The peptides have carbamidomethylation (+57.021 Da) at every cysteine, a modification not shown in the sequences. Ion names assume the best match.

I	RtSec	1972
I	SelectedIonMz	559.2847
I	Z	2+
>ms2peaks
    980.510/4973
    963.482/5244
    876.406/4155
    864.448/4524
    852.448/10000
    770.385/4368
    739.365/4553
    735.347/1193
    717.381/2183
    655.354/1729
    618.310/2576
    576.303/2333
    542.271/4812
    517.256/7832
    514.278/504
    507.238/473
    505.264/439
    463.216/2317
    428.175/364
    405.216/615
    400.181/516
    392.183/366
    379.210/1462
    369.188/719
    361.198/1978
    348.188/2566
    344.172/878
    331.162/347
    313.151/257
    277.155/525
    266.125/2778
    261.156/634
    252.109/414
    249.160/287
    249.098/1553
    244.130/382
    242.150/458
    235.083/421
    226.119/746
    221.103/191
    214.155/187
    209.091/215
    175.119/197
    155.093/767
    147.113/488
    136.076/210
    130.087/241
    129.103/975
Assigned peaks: y1 (147.113), y2 (261.156), y3 (348.188), y4 (463.216), y5 (576.303), y6 (739.365), y7 (852.448), y8 (980.510), b2 (266.125), b3 (379.210), b4 (542.271), b5 (655.354), b6 (770.385), y1-H2O (129.103), y1-NH3 (130.087), y2-NH3 (244.130), y3-NH3 (331.162), y8-NH3 (963.482), b2-NH3 (249.098), b3-H2O (361.198), a4 (514.278), QL-CO internal (214.155), QL internal (242.150), LY-CO internal (249.160), LY internal (277.155), YLD internal (392.183), QLY internal (405.216), LYLD internal (505.264), Y immonium (136.076)
Leading candidate: HQLYLDSNK
How sure: 99%
Modified residues: none
Monoisotopic mass: 1116.5564 Da
Precursor error: -1.4 ppm
Matched intensity: 67%
Protein match: Prolargin (PRELP, P51888)
Position in protein: 245-253
Species: Homo sapiens
Measured neutral mass: 1116.555 Da
Order not fixed by the main ion series: none

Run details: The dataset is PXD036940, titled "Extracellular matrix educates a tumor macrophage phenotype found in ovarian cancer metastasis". The sample comes from Homo sapiens. Conditions of this sample: clinical group: ovarian cancer metastasis; extract: ECM enrichment, urea solubilization, trypsin digest. Peptides were produced with trypsin as the protease. Instrument of acquisition: Q Exactive.